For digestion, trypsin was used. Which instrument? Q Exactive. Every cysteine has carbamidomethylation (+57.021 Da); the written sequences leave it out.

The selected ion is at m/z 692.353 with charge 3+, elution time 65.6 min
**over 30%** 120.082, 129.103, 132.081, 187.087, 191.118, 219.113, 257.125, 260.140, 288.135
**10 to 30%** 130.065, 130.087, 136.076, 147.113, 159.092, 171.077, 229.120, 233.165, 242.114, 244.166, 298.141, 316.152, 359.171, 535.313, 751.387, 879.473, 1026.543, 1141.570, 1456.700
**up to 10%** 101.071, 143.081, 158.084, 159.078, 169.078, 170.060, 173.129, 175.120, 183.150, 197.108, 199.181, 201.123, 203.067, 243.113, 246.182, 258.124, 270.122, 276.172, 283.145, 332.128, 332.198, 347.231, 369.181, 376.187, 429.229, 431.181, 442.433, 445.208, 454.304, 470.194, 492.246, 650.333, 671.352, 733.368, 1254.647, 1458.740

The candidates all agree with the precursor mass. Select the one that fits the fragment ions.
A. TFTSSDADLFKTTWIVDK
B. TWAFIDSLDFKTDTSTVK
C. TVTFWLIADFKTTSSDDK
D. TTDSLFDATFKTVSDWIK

Answer: B
Matched b and y ions per candidate: 1 for A, 14 for B, 2 for C and 2 for D.

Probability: 99%
Annotation: 120.08 -> F immonium, 129.10 -> y1-H2O+, 130.09 -> y1-NH3+, 147.11 -> y1+, 159.09 -> W immonium, 173.13 -> int SL-CO, 191.12 -> int AF-CO, 201.12 -> int SL, 203.07 -> int DS, 219.11 -> int AF, 229.12 -> int ID, 246.18 -> y2+, 258.12 -> int WA, 260.14 -> a2+, 270.12 -> b2-H2O+, 276.17 -> int FK, 288.14 -> b2+, 298.14 -> int IDS-H2O, 316.15 -> int IDS, 332.20 -> int AFI, 347.23 -> y3+, 359.17 -> b3+, 376.19 -> int FID, 492.25 -> int DFKT, 535.31 -> y5+, 650.33 -> y6+, 671.35 -> y12++, 733.37 -> y7-H2O+, 751.39 -> y7+, 879.47 -> y8+, 1026.54 -> y9+, 1141.57 -> y10+, 1254.65 -> y11+, 1456.70 -> y13+